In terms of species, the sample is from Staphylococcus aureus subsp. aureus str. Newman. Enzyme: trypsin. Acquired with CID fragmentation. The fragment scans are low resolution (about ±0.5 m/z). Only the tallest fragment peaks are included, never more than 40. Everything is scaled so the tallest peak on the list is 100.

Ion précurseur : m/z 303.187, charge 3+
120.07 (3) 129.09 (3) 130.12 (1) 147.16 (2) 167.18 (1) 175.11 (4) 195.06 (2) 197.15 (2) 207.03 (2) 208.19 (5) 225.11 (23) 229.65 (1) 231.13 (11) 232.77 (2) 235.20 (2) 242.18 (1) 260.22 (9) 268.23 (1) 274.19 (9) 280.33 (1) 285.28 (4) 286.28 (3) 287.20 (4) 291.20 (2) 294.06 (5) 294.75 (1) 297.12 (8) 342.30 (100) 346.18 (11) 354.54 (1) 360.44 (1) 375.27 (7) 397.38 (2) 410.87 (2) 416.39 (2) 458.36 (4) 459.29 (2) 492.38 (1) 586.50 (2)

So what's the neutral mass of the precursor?
(m/z − 1.00728) × 3 = 906.539 Da.

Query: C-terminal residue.
Arginine (R)

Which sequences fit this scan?
1. SHPGLLKR	very strong

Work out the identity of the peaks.
| m/z | ion |
|---|---|
| 175.11 | y1 |
| 225.11 | b2 |
| 274.19 | y7+++ |
| 297.12 | precursor-H2O+++ |
| 342.30 | y6++ |
| 416.39 | y3 |

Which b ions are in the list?
b2.

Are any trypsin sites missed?
Missed sites: 1, after K7.

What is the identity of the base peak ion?
At m/z 342.30: y6++, corresponding to the last 6 residues (PGLLKR), charge 2+.